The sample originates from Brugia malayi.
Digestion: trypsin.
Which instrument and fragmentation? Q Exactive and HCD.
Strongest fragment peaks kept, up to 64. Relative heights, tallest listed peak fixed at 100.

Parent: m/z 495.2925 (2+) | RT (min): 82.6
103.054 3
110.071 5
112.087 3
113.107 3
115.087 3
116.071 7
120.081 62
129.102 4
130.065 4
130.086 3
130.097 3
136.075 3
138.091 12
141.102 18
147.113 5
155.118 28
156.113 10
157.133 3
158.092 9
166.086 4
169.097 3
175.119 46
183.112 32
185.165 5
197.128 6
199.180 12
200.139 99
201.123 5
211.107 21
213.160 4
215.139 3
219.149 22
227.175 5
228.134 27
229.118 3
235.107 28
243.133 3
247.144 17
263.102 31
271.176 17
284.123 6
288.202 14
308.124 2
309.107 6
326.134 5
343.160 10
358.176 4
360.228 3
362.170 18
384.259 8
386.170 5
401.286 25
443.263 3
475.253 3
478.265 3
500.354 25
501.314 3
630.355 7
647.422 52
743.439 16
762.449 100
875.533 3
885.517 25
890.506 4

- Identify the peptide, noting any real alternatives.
  NLDFVIIR, probability 99%

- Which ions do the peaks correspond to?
    175.119 y1
  288.202 y2
  401.286 y3
  500.354 y4
  647.422 y5
  762.449 y6
  875.533 y7
  228.134 b2
  343.160 b3
  158.092 y1-NH3
  271.176 y2-NH3
  384.259 y3-NH3
  211.107 b2-NH3
  326.134 b3-NH3
  200.139 a2
  185.165 int. VI-CO
  199.180 int. II-CO
  201.123 int. LD-CO
  213.160 int. VI
  219.149 int. FV-CO
  227.175 int. II
  229.118 int. LD
  235.107 int. DF-CO
  247.144 int. FV
  263.102 int. DF
  360.228 int. FVI
  362.170 int. DFV
  475.253 int. LDFV
  112.087 imm(R-NH3)
  120.081 imm(F)